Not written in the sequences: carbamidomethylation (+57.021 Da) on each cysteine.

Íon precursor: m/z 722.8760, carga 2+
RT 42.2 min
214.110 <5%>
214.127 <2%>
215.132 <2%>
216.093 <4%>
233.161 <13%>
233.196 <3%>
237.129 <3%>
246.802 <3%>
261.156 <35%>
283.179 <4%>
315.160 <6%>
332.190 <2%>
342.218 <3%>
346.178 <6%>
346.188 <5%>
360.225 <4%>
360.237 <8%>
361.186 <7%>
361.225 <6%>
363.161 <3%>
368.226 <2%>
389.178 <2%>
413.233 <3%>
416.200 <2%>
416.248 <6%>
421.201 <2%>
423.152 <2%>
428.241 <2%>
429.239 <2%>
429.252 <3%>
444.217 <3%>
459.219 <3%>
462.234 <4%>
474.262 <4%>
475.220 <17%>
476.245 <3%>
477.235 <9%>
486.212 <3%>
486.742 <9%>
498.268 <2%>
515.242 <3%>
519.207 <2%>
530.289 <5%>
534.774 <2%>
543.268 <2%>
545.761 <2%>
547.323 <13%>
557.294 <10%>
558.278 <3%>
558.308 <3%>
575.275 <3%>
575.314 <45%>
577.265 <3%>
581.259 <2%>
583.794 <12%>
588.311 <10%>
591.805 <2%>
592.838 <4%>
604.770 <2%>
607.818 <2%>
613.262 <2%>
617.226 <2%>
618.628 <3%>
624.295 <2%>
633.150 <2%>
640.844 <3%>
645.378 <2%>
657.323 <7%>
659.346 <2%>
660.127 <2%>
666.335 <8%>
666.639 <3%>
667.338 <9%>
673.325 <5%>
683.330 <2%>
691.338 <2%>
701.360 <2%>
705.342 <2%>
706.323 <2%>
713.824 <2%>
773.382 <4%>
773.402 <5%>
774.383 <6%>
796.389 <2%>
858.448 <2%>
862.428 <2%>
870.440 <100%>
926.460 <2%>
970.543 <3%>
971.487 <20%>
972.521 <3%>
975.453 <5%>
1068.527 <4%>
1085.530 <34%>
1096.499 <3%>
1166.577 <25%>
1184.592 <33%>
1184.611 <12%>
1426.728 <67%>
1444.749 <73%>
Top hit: LFVNTPNALEGNR, 99%
Modified residues: none
Formula: C63H101N19O20
Monoisotopic mass: 1443.7470 Da
Share of listed intensity explained: 58%
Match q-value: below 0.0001
Precursor neutral mass: 1443.737 Da
Fragment matches: a2 233.161, b2 261.156, b3-H2O 342.218, y3 346.188, b3 360.225, internal FVN 361.186, internal FVNT 462.234, y4 475.220, y9-H2O 2+ 477.235, y10 2+ 543.268, a5 547.323, b5 575.314, y11-H2O 2+ 583.794, y5 588.311, y12-H2O 2+ 657.323, y6 659.346, y12 2+ 666.335, y7 773.382, y8 870.440, b9 970.543, y9 971.487, y10-NH3 1068.527, y10 1085.530, y11-H2O 1166.577, y11 1184.611, p 1444.749

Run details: Digestion protease: trypsin.